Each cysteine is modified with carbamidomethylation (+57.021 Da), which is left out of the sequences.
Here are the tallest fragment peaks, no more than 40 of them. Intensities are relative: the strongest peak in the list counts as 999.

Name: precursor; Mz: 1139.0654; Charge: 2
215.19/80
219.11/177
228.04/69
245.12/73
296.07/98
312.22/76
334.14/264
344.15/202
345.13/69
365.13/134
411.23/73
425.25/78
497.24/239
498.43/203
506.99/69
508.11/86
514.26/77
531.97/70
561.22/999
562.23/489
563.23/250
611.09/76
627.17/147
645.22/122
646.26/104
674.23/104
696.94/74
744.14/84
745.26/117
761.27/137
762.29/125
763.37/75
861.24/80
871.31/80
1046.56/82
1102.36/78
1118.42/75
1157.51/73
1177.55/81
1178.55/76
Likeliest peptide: M[+15.9949]ADPTIVEEVMNAVSIPVM[+15.9949]AK (90%)
Formula: C97H165N23O33S3
Monoisotopic mass: 2276.1102 Da
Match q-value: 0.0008
Source protein: Pyridoxal 5'-phosphate synthase subunit PdxS (pdxS, P37527)
Location: 61-81
Neutral mass: 2276.116 Da
Peak labels: b(2) = 219.11, b(3) = 334.14, y(3) = 365.13, b(5) = 531.97, y(5) = 561.22, y(5) 13C = 562.23, b(6)-H2O = 627.17, b(6) = 645.22, y(6) = 674.23, b(7) = 744.14, y(7) = 761.27

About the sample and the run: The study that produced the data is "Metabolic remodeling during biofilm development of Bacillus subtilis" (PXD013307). Source organism: Bacillus subtilis subsp. subtilis NCIB 3610 = ATCC 6051 = DSM 10. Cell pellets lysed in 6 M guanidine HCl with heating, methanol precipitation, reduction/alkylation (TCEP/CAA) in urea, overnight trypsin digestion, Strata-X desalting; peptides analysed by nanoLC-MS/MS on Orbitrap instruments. Sample details: strain: NCIB 3610; material: pellicle biofilm cells; time: 32 h. Cleaved with trypsin. Precursor fragmentation: HCD. The fragment scans are low resolution (about ±0.5 m/z).